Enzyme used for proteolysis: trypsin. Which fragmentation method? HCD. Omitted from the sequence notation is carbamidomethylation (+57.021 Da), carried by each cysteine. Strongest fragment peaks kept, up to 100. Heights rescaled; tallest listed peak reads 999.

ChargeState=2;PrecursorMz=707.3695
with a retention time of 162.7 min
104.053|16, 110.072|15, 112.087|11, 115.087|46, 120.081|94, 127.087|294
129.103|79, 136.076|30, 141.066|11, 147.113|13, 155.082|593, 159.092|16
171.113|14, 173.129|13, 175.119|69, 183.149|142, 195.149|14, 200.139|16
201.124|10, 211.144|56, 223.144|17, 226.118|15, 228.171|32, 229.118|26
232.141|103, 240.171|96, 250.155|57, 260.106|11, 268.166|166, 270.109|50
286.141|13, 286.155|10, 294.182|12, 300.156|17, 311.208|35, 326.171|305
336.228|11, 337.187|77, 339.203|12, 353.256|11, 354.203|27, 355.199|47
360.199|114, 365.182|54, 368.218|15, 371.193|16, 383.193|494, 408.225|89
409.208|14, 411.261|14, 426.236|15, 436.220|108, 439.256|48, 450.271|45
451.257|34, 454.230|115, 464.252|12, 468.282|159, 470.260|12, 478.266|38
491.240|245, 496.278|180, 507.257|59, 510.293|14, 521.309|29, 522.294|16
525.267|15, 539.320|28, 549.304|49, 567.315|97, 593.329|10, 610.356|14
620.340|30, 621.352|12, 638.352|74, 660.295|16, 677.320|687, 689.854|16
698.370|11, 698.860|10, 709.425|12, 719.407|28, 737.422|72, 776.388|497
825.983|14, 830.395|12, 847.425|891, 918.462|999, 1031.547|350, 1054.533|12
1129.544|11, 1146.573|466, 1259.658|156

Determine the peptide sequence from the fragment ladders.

Charge 2+ and m/z 707.3695 put the neutral mass of the precursor at 1412.724 Da.

The y ladder begins at 19.018 (water plus a proton) and is read from the C-terminus:
y1 175.119: +156.101 = R
y2 232.141: +57.022 = G
y3 360.199: +128.058 = Q
y4 491.240: +131.041 = M
y5 677.320: +186.080 = W
y6 776.388: +99.068 = V
y7 847.425: +71.037 = A
y8 918.462: +71.037 = A
y9 1031.547: +113.085 = L/I
y10 1146.573: +115.026 = D
y11 1259.658: +113.085 = L/I
From the last y ion up to MH+: 154.07 = possibly G + P

Series: b; read from: N-terminus; start: a proton (1.007):
b2 155.082: +154.075 = possibly G + P
b3 268.166: +113.084 = L/I
b4 383.193: +115.027 = D
b5 496.278: +113.085 = L/I
b6 567.315: +71.037 = A
b7 638.352: +71.037 = A
b8 737.422: +99.070 = V
b10 1054.533: +317.111 = possibly M + W
What is left from the last b ion to MH+ less water: 341.19 = an unresolved gap

What the steps support is (154.075 Da)LDLAAVWMQGR; they leave the rest open. L = Leu or Ile.

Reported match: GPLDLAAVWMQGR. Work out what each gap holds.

GP accounts for the 154.075 gap (calc. 154.074).
Its calculated mass is 1412.723 Da, and the precursor gives 1412.724.

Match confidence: secure
Assigned peaks: y1 at 175.12, y2 at 232.14, y3 at 360.20, y4 at 491.24, y5 at 677.32, y6 at 776.39, y7 at 847.43, y8 at 918.46, y9 at 1031.55, y10 at 1146.57, y11 at 1259.66, b2 at 155.08, b3 at 268.17, b4 at 383.19, b5 at 496.28, b6 at 567.32, b7 at 638.35, b8 at 737.42, b10 at 1054.53, y5-NH3 at 660.30, y7-NH3 at 830.40, y10-NH3 at 1129.54, b3-H2O at 250.16, b4-H2O at 365.18, b5-H2O at 478.27, b6-H2O at 549.30, b7-H2O at 620.34, b8-H2O at 719.41, a2 at 127.09, a3 at 240.17, a4 at 355.20, a5 at 468.28, a6 at 539.32, a7 at 610.36, a8 at 709.43, parent-H2O++ at 698.37, parent-NH3++ at 698.86, AV internal at 171.11, PL-CO internal at 183.15, LD-CO internal at 201.12, PL internal at 211.14, LD internal at 229.12, MQ internal at 260.11, VW internal at 286.16, DLA internal at 300.16, PLD internal at 326.17, DLAA internal at 371.19, PLDL internal at 439.26, PLDLA internal at 510.29, M immonium at 104.05, R-NH3 immonium at 112.09, W immonium at 159.09